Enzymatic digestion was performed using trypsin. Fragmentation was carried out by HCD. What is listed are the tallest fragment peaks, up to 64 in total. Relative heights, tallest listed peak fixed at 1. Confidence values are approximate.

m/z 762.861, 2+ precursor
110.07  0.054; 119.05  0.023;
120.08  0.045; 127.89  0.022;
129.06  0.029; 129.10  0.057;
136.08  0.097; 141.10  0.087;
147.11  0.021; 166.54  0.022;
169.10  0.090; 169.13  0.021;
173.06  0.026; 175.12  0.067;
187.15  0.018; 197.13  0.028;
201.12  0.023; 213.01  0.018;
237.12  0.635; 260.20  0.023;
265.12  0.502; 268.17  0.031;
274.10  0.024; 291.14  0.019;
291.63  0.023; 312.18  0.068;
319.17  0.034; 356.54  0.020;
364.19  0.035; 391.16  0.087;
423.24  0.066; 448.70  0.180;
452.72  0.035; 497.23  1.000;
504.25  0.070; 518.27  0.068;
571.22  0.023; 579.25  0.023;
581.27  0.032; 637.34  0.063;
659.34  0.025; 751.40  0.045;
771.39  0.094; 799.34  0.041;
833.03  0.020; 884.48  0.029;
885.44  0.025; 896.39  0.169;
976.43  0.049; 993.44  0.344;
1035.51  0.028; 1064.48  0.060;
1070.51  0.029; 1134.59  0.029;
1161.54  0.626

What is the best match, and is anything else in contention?
TYVPAPPC[Carbamidomethyl]TDFTR, probability 0.99

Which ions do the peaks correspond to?
120.08: imm. F; 136.08: imm. Y; 141.10: internal-PA-28; 169.10: internal-PA; 169.13: internal-VP-28; 175.12: y1; 197.13: internal-VP; 237.12: a2; 265.12: b2; 268.17: internal-VPA; 364.19: b3; 423.24: y3; 448.70: y7^2; 497.23: y8^2; 571.22: internal-PPC[Carbamidomethyl]TD; 581.27: y10^2; 799.34: y6; 896.39: y7; 976.43: y8-17; 993.44: y8; 1064.48: y9; 1161.54: y10

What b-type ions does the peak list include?
b2 and b3.

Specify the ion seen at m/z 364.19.
You are looking at b3 at m/z 364.19, which corresponds to the first 3 residues (TYV), charge 1+.